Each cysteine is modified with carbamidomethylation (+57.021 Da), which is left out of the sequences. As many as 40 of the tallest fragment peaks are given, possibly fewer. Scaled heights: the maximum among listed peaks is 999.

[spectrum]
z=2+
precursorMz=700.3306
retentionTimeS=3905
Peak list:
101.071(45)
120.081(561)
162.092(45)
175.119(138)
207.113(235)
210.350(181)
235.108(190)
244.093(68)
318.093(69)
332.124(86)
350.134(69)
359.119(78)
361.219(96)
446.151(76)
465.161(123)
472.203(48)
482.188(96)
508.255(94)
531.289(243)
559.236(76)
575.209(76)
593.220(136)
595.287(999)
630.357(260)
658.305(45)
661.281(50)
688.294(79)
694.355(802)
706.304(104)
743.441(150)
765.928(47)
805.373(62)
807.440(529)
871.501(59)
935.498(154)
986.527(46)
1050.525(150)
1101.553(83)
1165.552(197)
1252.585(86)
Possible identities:
1. FSDDQLVSM(ox)SVR [0.99]
PTMs: oxidation on M9
Theoretical neutral mass: 1398.6449 Da
Mass error: +1.2 ppm
Share of listed intensity explained: 92%
Cleavages seen: 10 of 11
Explained peaks: {"imm(Q)": 101.07, "imm(F)": 120.08, "y1+": 175.12, "a2+": 207.11, "b2+": 235.11, "internal DQ": 244.09, "internal SDD": 318.09, "b3-H2O+": 332.12, "b3+": 350.13, "internal DDQ": 359.12, "y3+": 361.22, "internal SDDQ": 446.15, "b4+": 465.16, "internal DDQL": 472.20, "y4+": 508.26, "y5-CH4SO+": 531.29, "b5-H2O+": 575.21, "b5+": 593.22, "y5+": 595.29, "y6-CH4SO+": 630.36, "b6-H2O+": 688.29, "y6+": 694.36, "b6+": 706.30, "y7-CH4SO+": 743.44, "b7+": 805.37, "y7+": 807.44, "y8-CH4SO+": 871.50, "y8+": 935.50, "y9-CH4SO+": 986.53, "y9+": 1050.53, "y10-CH4SO+": 1101.55, "y10+": 1165.55, "y11+": 1252.59}

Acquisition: organism=Homo sapiens. The study maps SUMOylation sites across the human proteome with a K0-SUMO enrichment strategy and examines co-modification with phosphorylation. U2OS cells were analysed in four replicates under control conditions and, as indicated by the CI label, after inhibition of cyclin-dependent kinases. Each sample was measured unfractionated and as seven fractions. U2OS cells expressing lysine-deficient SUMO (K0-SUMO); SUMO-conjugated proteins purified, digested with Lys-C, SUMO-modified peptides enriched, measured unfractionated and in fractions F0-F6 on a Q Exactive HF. Sample conditions: strain: U2OS; material: cells; extract: SUMO-modified peptides enriched; method: Q Exactive HF, unfractionated; fraction: unfractionated. Dissociation method: HCD.